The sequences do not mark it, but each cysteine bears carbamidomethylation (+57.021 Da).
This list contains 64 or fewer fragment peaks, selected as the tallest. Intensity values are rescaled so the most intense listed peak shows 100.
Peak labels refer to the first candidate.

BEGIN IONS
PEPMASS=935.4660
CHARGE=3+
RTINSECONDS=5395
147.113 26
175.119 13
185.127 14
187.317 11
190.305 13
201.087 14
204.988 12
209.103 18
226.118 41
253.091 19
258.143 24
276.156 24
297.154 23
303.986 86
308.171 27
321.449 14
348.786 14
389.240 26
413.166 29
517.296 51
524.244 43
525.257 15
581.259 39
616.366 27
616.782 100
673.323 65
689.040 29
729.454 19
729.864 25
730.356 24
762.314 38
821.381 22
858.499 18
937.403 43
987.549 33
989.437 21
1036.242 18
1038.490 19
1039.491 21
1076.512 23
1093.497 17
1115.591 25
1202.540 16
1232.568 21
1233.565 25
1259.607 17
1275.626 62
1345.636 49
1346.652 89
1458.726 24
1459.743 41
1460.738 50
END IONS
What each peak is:
y1: 147.11
internal AL: 185.13
internal EA: 201.09
b2: 209.10
internal PQ: 226.12
y2-H2O: 258.14
y2: 276.16
internal PQA: 297.15
b3: 308.17
y3: 389.24
internal DPEA: 413.17
y4: 517.30
b5: 524.24
b11^2+: 581.26
y5: 616.37
b12^2+: 616.78
b13^2+: 673.32
y6: 729.45
b14^2+: 729.86
b8: 821.38
y7: 858.50
y8: 987.55
y9: 1115.59
b12: 1232.57
b12 M+1: 1233.57
y10: 1275.63
b13: 1345.64
y11: 1346.65
b14: 1458.73
y12: 1459.74
y12 M+1: 1460.74
Peptide matches:
1) AHVTDPEADPQALLACQEELVQLEK (confidence 0.99)
Formula: C120H194N32O43S
Intensity explained: 69%
Residues whose order the peaks leave open: A1-H2, T4-D5, P6-A8, D9-Q11

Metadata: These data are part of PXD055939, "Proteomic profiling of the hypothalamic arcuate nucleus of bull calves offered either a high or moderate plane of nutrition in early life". In terms of species, the sample is from Bos taurus. Sample details: material: hypothalamic arcuate nucleus. Digested with trypsin. Mass spectrometer Q Exactive HF, fragmentation HCD.